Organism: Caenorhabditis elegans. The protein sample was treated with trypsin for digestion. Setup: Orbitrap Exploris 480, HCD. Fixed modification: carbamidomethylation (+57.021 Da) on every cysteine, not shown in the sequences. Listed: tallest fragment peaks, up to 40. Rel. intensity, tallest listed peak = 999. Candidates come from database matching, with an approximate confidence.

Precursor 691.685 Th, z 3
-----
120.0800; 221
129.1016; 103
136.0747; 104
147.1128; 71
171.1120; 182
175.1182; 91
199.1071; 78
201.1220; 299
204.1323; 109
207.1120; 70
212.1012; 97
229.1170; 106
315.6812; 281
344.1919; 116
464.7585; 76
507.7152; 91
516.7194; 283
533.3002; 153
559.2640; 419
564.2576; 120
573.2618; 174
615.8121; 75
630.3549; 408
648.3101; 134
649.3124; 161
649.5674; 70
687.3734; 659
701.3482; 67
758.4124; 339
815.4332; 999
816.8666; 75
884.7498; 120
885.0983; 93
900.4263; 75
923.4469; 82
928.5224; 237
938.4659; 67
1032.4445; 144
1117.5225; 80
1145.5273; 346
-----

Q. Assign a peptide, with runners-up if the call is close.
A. TPTNPHPDDGLLGAGPSSALR (confidence 0.99)

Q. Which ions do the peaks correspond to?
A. 175.1182 is y1, 533.3002 is y5, 630.3549 is y6, 315.6812 is y6++, 687.3734 is y7, 344.1919 is y7++, 758.4124 is y8, 815.4332 is y9, 928.5224 is y10, 464.7585 is y10++, 199.1071 is b2, 648.3101 is b6, 1032.4445 is b10, 516.7194 is b10++, 1145.5273 is b11, 573.2618 is b11++, 507.7152 is b10-H2O++, 564.2576 is b11-H2O++, 649.3124 is b13-H2O++, 171.1120 is a2, 1117.5225 is a11, 212.1012 is int(NP)

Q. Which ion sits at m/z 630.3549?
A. You are looking at y6 at m/z 630.3549, which corresponds to the last 6 residues (PSSALR), charge 1+.